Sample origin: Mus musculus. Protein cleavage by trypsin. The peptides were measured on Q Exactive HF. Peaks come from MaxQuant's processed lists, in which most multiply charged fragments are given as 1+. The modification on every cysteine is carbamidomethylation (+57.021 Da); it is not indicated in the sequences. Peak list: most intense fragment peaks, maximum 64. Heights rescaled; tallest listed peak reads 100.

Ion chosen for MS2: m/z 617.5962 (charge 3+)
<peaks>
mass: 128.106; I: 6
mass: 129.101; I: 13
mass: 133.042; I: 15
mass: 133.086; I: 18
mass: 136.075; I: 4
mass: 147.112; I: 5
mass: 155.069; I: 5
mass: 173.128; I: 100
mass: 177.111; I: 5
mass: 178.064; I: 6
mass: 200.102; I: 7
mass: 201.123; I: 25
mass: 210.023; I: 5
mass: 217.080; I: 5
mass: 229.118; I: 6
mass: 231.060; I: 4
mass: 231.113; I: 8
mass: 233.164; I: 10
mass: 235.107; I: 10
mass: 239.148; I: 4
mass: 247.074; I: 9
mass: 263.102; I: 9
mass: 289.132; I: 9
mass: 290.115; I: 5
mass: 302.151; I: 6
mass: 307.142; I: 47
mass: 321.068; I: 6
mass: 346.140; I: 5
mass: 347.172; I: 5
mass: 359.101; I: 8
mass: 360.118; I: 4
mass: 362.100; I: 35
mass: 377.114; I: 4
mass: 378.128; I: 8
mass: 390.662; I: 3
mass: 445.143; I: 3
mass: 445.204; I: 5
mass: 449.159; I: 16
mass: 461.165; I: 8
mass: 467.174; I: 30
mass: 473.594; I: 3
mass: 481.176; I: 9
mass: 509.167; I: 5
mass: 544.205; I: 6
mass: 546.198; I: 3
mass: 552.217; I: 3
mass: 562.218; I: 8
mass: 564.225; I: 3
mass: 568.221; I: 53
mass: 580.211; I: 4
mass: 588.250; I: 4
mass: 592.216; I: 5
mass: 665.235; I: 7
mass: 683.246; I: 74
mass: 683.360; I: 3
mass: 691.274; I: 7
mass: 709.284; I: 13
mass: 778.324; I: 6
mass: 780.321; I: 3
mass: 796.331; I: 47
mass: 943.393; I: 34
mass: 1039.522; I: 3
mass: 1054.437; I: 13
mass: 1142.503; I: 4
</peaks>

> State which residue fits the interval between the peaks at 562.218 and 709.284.
Subtraction gives 147.066, which matches the residue mass of phenylalanine (F) (147.068).

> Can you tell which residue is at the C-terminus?
Residue: lysine (K).

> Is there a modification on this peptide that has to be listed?
The answer is no.

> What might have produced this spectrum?
TVMDDFAQFLDTCCK [0.99]

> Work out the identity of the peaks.
- a2, 173.128
- y5, 683.246
- y4, 568.221
- y6, 796.331
- y2, 307.142
- int. MDD, 362.100
- y7, 943.393
- y3, 467.174
- b2, 201.123
- y3-H2O, 449.159
- immonium C(cam), 133.042
- b6, 709.284
- y8-NH3, 1054.437
- y1-H2O, 129.101
- int. DF-CO, 235.107
- y2-H2O, 289.132
- int. MD, 247.074
- int. DF, 263.102
- b5, 562.218
- int. DDF, 378.128
- int. DTC-H2O, 359.101
- y5-H2O, 665.235
- b6-H2O, 691.274
- int. AQ, 200.102
- int. CC, 321.068
- int. LD, 229.118
- b5-H2O, 544.205
- y6-H2O, 778.324
- int. DT, 217.080
- y1, 147.112
- int. VMD, 346.140
- int. MDDF, 509.167
- y2-NH3, 290.115
- int. FAQ, 347.172
- y9, 1142.503
- int. DTC, 377.114
- int. DD, 231.060
- b7, 780.321

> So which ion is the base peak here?
The peak at m/z 173.128 is a2: the first 2 residues (TV), charge 1+, minus CO.

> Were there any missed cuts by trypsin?
No, none.